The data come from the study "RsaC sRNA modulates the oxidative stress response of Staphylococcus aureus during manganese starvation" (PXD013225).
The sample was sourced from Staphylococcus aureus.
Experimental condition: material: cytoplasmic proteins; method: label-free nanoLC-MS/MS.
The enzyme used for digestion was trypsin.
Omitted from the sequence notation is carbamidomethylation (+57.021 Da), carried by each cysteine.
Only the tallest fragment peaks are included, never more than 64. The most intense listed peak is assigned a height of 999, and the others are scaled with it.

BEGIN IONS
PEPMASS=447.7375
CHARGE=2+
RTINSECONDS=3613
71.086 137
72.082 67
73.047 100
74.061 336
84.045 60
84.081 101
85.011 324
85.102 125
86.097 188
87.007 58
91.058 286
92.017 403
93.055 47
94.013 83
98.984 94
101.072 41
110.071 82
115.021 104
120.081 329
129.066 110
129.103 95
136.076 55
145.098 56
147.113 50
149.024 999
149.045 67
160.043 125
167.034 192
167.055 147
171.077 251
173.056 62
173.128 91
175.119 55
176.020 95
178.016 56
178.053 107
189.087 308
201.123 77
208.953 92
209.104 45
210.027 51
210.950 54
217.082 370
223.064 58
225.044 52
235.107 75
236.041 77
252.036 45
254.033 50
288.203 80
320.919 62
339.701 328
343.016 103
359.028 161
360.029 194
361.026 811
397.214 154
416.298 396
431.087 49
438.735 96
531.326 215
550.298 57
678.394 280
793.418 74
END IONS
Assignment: TDFDLRK (99%)
PTMs: none | Molecular formula: C39H63N11O13 | Calculated monoisotopic mass: 893.4607 Da | Precursor error: -0.3 ppm | Share of listed intensity explained: 33% | Bonds covered: 5 of 6 | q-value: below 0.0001 | Organism: Staphylococcus aureus | Order taken from the database: L5-R6
Peaks accounted for: y3 = 416.298 | b2 = 217.082 | a1 = 74.061 | Imm-F = 120.081 | y5^2+ = 339.701 | a2 = 189.087 | y5 = 678.394 | y4 = 531.326 | Imm-L/I = 86.097 | y6^2+ = 397.214 | Imm-K-NH3 = 84.081 | prec-H2O^2+ = 438.735 | y1-H2O = 129.103 | y6 = 793.418 | y1 = 147.113